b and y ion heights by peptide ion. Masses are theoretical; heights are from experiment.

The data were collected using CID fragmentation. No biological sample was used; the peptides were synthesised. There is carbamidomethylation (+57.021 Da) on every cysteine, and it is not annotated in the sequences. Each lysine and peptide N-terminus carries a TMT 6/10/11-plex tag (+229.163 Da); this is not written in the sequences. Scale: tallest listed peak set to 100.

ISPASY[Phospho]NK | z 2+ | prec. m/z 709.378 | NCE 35
343.254:43 [b1];376.276:27 [y1];410.694:3 [y4²⁺];430.286:69 [b2];446.212:2 [y5²⁺];490.319:8 [y2];494.739:7 [y6²⁺];527.339:9 [b3];538.255:4 [y7²⁺];598.376:12 [b4];
685.408:12 [b5];733.348:4 [y3];820.380:14 [y4];891.417:27 [y5];928.438:1 [b6];988.470:100 [y6];1042.481:13 [b7];1075.502:53 [y7]

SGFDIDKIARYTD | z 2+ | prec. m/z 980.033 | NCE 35
317.202:2 [b1];369.693:3 [y6²⁺];374.224:1 [b2];521.292:4 [b3];548.322:9 [y7²⁺];554.257:4 [y4];605.835:3 [y8²⁺];611.348:4 [b7²⁺];625.294:3 [y5];636.319:37 [b4];
662.377:13 [y9²⁺];667.890:4 [b8²⁺];703.408:6 [b9²⁺];719.891:5 [y10²⁺];738.378:8 [y6];749.403:14 [b5];781.459:30 [b10²⁺];793.425:3 [y11²⁺];821.936:10 [y12²⁺];862.990:8 [b11²⁺];
864.430:72 [b6];913.514:100 [b12²⁺];1095.636:48 [y7];1210.663:5 [y8];1221.688:6 [b7];1323.747:32 [y9];1334.772:4 [b8];1405.809:4 [b9];1438.774:1 [y10];1642.864:3 [y12]

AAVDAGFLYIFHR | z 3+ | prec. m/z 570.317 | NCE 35
175.119:5 [y1];230.127:2 [y3²⁺];286.669:3 [y4²⁺];301.207:1 [b1];312.178:10 [y2];368.200:19 [y5²⁺];372.244:2 [b2];424.742:24 [y6²⁺];459.246:53 [y3];471.313:3 [b3];
498.277:8 [y7²⁺];526.787:12 [y8²⁺];562.306:19 [y9²⁺];586.340:30 [b4];657.377:9 [b5];669.354:1 [y11²⁺];704.872:2 [y12²⁺];714.398:78 [b6];735.394:100 [y5];767.916:20 [b12²⁺];
848.478:27 [y6];861.467:70 [b7];974.551:28 [b8];995.546:2 [y7];1052.568:1 [y8];1137.614:5 [b9]

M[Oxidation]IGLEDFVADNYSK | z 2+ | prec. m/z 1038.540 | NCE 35
376.276:14 [y1];377.206:12 [b1];463.308:15 [y2];490.290:8 [b2];547.311:3 [b3];626.371:10 [y3];644.325:1 [y9²⁺];660.395:7 [b4];708.846:2 [y10²⁺];740.414:100 [y4];
789.438:13 [b5];793.899:1 [y12²⁺];850.441:4 [y13²⁺];855.441:21 [y5];904.465:46 [b6];926.478:47 [y6];1025.547:10 [y7];1051.533:6 [b7];1150.602:16 [b8];1172.615:83 [y8];
1221.639:6 [b9];1287.642:26 [y9];1336.666:41 [b10];1416.684:14 [y10];1450.708:3 [b11];1529.769:3 [y11];1586.790:19 [y12];1613.772:4 [b12];1699.874:17 [y13];1700.804:7 [b13]

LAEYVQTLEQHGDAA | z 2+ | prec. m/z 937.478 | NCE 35
343.254:3 [b1];414.291:3 [b2];420.696:4 [y8²⁺];470.199:11 [y5];471.220:2 [y9²⁺];543.334:11 [b3];598.258:2 [y6];706.397:15 [b4];727.301:5 [y7];771.412:25 [b11²⁺];
799.922:20 [b12²⁺];805.466:21 [b5];840.385:6 [y8];857.436:100 [b13²⁺];892.954:71 [b14²⁺];1034.572:12 [b7];1069.491:3 [y10];1147.656:11 [b8];1168.559:3 [y11];1276.699:29 [b9];
1331.623:4 [y12];1404.757:25 [b10];1460.665:2 [y13];1531.702:3 [y14]